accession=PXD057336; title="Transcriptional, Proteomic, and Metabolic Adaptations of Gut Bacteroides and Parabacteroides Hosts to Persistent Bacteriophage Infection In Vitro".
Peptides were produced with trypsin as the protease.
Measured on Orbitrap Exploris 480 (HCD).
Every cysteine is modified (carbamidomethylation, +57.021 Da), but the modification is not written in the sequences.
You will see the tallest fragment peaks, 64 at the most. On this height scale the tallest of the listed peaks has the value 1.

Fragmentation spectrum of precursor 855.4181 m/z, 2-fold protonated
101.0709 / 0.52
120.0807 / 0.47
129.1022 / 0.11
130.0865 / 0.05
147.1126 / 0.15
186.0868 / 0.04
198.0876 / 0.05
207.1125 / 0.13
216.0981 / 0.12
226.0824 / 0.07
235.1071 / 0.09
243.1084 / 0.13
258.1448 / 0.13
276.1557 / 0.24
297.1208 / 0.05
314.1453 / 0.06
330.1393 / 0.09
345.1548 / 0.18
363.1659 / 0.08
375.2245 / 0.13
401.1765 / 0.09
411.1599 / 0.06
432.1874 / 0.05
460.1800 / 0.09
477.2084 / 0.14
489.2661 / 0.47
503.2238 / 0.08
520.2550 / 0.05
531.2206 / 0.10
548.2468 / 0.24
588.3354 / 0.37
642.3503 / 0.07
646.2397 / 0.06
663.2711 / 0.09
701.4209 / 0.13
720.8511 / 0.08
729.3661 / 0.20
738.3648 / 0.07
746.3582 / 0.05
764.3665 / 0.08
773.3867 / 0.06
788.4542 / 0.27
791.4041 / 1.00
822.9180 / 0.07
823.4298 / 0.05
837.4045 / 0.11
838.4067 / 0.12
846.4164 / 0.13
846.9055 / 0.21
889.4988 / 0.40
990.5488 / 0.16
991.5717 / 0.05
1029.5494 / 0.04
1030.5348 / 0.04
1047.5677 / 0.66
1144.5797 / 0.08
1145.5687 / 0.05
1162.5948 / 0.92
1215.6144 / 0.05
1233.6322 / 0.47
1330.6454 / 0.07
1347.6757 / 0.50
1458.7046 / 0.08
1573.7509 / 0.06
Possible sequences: {"FSQNADGTTSIVNVEK": "very strong"}
PTMs: none | Chemical formula: C72H116N20O28 | Monoisotopic mass: 1708.8268 Da | Error: -3.0 ppm | Matched intensity: 81% | Backbone bonds with an ion: 14 of 15 | Stretches of unproven order: F1-S2
Peak annotations:
101.0709,immonium Q
120.0807,immonium F
129.1022,y1-H2O+
130.0865,y1-NH3+
147.1126,y1+
186.0868,internal-NA
198.0876,internal-SQ-H2O
207.1125,a2+
216.0981,internal-SQ
235.1071,b2+
243.1084,internal-QN
258.1448,y2-H2O+
276.1557,y2+
314.1453,internal-QNA
330.1393,internal-SQN
345.1548,b3-H2O+
363.1659,b3+
375.2245,y3+
401.1765,internal-SQNA
460.1800,b4-NH3+
477.2084,b4+
489.2661,y4+
520.2550,a5+
531.2206,b5-NH3+
548.2468,b5+
588.3354,y5+
663.2711,b6+
701.4209,y6+
729.3661,y14-H2O++
738.3648,y14++
788.4542,y7+
846.4164,prec-H2O++
846.9055,prec-NH3++
889.4988,y8+
990.5488,y9+
1029.5494,y10-H2O+
1030.5348,y10-NH3+
1047.5677,y10+
1144.5797,y11-H2O+
1145.5687,y11-NH3+
1162.5948,y11+
1215.6144,y12-H2O+
1233.6322,y12+
1330.6454,y13-NH3+
1347.6757,y13+
1458.7046,y14-NH3+